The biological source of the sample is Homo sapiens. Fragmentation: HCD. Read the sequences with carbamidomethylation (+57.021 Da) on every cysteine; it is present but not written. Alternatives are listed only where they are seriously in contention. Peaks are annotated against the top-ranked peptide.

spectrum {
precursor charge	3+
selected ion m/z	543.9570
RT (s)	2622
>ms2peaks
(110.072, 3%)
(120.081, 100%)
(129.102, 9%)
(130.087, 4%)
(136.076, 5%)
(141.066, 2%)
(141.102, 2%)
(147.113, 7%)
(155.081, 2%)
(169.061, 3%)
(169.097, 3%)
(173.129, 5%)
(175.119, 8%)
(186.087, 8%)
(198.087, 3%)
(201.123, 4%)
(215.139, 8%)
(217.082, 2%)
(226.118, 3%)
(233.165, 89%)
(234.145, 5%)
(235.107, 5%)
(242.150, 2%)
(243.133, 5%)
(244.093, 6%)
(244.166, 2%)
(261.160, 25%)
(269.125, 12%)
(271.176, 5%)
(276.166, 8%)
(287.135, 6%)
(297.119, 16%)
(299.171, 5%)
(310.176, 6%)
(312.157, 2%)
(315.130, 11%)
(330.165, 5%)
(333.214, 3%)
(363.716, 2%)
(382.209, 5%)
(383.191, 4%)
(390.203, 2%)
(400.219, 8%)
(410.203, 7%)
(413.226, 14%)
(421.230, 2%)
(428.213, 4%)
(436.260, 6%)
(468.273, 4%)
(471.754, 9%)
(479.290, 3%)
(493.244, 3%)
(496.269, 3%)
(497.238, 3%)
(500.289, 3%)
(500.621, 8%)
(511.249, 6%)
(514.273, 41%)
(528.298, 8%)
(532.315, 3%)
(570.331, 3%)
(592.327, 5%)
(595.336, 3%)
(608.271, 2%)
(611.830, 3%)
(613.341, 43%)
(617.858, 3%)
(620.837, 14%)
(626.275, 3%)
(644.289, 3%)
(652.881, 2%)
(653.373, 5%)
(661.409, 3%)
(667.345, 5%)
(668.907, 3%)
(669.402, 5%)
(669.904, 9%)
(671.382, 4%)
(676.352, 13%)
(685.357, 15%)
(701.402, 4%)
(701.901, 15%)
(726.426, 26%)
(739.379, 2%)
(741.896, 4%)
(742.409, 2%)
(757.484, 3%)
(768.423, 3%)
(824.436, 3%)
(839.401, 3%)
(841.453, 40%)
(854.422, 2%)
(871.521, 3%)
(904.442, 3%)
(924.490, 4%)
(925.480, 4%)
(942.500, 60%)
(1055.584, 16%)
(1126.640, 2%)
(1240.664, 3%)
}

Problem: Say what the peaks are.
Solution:
* 110.072 = imm. H
* 120.081 = imm. F
* 173.129 = VT-CO internal
* 175.119 = y1
* 186.087 = GGA internal
* 201.123 = VT internal
* 215.139 = LT internal
* 217.082 = TD internal
* 233.165 = a2
* 242.150 = GAL internal
* 243.133 = LE internal
* 244.093 = EGG internal
* 261.160 = b2
* 276.166 = y2
* 299.171 = GGAL internal
* 312.157 = LTD-H2O internal
* 315.130 = EGGA internal
* 330.165 = LTD internal
* 363.716 = y6^2
* 390.203 = b3
* 413.226 = y3
* 421.230 = y7^2
* 471.754 = y8^2
* 514.273 = y4
* 528.298 = y9^2
* 592.327 = y11^2
* 595.336 = y5-H2O
* 611.830 = y12-H2O^2
* 613.341 = y5
* 620.837 = y12^2
* 676.352 = y13-H2O^2
* 685.357 = y13^2
* 726.426 = y6
* 741.896 = y14^2
* 841.453 = y7
* 904.442 = b9
* 924.490 = y8-H2O
* 925.480 = y8-NH3
* 942.500 = y8
* 1055.584 = y9
* 1240.664 = y12

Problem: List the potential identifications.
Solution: FLEGGALTDIVTHTR 99%